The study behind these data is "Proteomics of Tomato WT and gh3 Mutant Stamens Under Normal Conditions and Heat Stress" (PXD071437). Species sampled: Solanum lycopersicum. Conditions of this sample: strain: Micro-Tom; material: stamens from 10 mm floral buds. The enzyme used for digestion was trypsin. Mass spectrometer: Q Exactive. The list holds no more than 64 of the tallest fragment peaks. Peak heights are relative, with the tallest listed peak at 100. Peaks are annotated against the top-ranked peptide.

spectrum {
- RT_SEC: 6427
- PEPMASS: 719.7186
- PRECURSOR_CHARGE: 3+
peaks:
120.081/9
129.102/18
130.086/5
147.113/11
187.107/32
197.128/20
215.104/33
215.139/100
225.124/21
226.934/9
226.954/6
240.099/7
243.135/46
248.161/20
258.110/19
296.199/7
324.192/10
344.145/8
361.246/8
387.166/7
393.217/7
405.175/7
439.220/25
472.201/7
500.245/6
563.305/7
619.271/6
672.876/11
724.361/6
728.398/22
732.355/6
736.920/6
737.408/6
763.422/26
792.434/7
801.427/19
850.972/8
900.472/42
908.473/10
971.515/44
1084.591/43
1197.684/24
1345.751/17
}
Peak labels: 120.08 immonium F | 129.10 y(1)-H2O | 130.09 y(1)-NH3 | 147.11 y(1) | 187.11 int. VD-CO | 215.10 int. VD | 215.14 a(2) | 225.12 b(2)-H2O | 240.10 int. EQ-H2O | 243.14 b(2) | 248.16 y(2) | 258.11 int. EQ | 324.19 b(3)-H2O | 344.15 int. DVE | 361.25 y(3) | 387.17 int. EQF-H2O | 405.18 int. EQF | 439.22 b(4)-H2O | 472.20 int. DVEQ | 563.31 y(5) | 672.88 y(12)++ | 728.40 y(13)-NH3++ | 736.92 y(13)++ | 763.42 y(7) | 792.43 y(14)-H2O++ | 801.43 y(14)++ | 850.97 y(15)++ | 900.47 y(8) | 908.47 y(16)++ | 971.52 y(9) | 1084.59 y(10) | 1197.68 y(11)
Proposed peptide: ELVDVEQFLLAHSLSDLTK, probability 0.99
Chemical formula: C97H157N23O32
Monoisotopic mass: 2156.1365 Da
Precursor mass error: -1.2 ppm
Share of listed intensity explained: 87%
Protein's organism: Solanum lycopersicum
Measured neutral mass: 2156.134 Da
Order not shown by the fragments: E1-L2, S13-L14, S15-D16